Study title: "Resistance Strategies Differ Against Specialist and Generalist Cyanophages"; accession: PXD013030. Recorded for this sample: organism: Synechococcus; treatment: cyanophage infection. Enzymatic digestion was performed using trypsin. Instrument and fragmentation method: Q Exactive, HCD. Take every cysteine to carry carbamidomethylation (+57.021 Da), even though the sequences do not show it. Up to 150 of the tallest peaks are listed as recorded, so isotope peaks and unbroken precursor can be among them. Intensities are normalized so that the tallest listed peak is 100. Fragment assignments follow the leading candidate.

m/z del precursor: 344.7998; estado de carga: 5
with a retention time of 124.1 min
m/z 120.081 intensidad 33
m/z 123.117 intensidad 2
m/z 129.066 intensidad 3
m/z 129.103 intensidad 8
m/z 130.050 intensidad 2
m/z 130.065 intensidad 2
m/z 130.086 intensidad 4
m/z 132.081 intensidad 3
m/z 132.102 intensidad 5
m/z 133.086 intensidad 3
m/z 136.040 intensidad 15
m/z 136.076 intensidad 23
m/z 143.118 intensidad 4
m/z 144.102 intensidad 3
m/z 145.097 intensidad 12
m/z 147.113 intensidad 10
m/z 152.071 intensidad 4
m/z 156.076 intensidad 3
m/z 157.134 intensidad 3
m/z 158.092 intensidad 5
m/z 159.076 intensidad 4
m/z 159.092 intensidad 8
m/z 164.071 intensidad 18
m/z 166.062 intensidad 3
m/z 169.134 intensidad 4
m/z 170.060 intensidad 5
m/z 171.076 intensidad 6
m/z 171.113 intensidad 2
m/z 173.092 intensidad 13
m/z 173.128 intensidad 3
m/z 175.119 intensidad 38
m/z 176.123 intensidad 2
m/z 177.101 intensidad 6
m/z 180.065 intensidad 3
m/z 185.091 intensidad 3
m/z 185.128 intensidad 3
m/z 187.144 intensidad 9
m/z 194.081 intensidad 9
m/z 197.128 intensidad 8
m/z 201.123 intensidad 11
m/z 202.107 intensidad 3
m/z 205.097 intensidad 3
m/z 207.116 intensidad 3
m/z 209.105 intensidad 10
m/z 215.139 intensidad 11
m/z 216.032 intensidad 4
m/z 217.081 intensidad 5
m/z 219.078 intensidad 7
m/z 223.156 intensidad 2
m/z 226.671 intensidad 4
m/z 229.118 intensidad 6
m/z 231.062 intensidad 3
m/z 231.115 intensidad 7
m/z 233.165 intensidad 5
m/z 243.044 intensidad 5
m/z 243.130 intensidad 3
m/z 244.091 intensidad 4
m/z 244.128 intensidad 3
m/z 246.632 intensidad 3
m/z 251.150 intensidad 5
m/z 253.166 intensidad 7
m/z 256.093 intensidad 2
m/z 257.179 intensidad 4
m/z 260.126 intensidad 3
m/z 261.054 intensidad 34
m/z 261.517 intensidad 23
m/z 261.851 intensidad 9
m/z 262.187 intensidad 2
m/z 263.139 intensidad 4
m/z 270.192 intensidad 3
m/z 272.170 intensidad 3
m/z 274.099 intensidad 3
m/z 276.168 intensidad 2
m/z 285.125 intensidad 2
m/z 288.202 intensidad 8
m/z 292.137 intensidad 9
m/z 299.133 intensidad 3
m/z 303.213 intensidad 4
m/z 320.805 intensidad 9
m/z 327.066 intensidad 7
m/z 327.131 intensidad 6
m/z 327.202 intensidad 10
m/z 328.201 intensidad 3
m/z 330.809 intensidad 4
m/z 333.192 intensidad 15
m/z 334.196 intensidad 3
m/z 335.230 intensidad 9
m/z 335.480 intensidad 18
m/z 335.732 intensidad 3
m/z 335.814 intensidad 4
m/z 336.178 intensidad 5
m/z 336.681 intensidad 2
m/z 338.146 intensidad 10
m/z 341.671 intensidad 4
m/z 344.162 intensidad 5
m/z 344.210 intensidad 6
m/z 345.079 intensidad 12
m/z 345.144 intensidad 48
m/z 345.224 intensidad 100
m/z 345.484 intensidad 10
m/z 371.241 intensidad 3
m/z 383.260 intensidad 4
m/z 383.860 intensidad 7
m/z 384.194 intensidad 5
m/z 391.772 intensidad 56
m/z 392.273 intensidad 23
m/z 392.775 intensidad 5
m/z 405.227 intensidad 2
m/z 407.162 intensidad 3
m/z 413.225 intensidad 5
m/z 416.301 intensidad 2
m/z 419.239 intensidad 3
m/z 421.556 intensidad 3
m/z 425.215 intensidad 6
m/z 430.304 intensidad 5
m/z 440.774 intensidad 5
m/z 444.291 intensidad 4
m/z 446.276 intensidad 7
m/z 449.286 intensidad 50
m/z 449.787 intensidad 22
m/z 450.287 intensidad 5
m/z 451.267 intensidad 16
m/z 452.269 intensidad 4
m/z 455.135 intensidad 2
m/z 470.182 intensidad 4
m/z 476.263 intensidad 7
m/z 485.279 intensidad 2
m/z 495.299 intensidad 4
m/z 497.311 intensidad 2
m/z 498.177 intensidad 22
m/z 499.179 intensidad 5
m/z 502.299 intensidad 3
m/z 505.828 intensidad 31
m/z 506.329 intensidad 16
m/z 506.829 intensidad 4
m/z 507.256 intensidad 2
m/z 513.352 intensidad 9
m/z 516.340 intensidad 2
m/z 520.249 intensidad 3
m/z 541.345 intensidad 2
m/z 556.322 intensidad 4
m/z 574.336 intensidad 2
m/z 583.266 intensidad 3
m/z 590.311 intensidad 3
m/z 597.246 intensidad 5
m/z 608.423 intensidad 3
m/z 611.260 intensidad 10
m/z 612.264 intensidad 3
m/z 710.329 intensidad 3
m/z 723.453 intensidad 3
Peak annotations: 143.118 (a_2), 158.092 (y_1-NH3), 171.113 (b_2), 175.119 (y_1), 176.123 (y_1+i), 257.179 (y_4(2+)), 261.517 (y_6(3+)), 261.851 (y_6(3+)+i), 262.187 (y_6(3+)+2i), 303.213 (y_2), 335.230 (y_5(2+)), 335.732 (y_5(2+)+i), 338.146 (AHE internal), 383.260 (y_6-NH3(2+)), 391.772 (y_6(2+)), 392.273 (y_6(2+)+i), 392.775 (y_6(2+)+2i), 416.301 (y_3), 440.774 (y_7-NH3(2+)), 449.286 (y_7(2+)), 449.787 (y_7(2+)+i), 450.287 (y_7(2+)+2i), 497.311 (y_8-NH3(2+)), 498.177 (AHEC internal), 499.179 (AHEC internal+i), 505.828 (y_8(2+)), 506.329 (y_8(2+)+i), 506.829 (y_8(2+)+2i), 513.352 (y_4), 597.246 (b_5), 710.329 (b_6)
Likeliest peptide: VAHECILDLRPLKR, high, 99%
Calculated mass: 1718.9614 Da | Mass error: +0.7 ppm | Share of listed intensity explained: 31% | Bond coverage: 10 of 13 | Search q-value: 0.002 | Measured neutral mass: 1718.963 Da